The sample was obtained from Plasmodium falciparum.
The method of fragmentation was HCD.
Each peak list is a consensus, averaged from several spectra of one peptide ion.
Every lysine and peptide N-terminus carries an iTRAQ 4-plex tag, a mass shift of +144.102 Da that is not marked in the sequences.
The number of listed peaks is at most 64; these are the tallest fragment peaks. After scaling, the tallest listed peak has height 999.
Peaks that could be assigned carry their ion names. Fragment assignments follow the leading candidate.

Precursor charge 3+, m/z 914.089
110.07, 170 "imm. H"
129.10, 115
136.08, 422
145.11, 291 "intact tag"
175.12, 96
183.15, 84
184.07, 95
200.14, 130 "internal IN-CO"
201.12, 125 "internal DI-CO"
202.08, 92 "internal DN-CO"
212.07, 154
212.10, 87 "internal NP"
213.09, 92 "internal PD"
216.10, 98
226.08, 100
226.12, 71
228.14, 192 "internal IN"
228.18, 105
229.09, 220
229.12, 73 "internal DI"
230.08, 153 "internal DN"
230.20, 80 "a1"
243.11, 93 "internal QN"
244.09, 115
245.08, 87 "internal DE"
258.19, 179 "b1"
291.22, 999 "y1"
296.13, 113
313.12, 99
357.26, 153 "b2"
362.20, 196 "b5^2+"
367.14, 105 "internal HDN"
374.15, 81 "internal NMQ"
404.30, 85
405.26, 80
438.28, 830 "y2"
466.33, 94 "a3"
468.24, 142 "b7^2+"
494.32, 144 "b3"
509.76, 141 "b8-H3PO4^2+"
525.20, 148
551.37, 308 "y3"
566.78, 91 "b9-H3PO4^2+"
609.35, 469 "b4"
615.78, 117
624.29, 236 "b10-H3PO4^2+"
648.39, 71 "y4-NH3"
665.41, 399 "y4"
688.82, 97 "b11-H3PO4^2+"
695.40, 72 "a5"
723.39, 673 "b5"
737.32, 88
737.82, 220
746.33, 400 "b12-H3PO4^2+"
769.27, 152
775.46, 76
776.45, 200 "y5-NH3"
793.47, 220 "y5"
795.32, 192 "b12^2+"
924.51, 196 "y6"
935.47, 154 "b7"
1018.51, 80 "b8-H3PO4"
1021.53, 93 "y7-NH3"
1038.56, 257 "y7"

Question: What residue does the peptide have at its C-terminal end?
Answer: Lysine, K.

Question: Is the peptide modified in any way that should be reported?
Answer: Yes, it carries phosphorylation on T8.

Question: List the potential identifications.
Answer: IVHDNPDT[+79.9663]NDEDINMQNLFK (0.99)

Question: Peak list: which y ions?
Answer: y1, y2, y3, y4, y5, y6 and y7.

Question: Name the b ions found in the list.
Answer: b1, b2, b3, b4, b5, b7 and b12.

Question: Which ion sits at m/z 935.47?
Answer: The ion b7 accounts for m/z 935.47: the first 7 residues (IVHDNPD), charge 1+.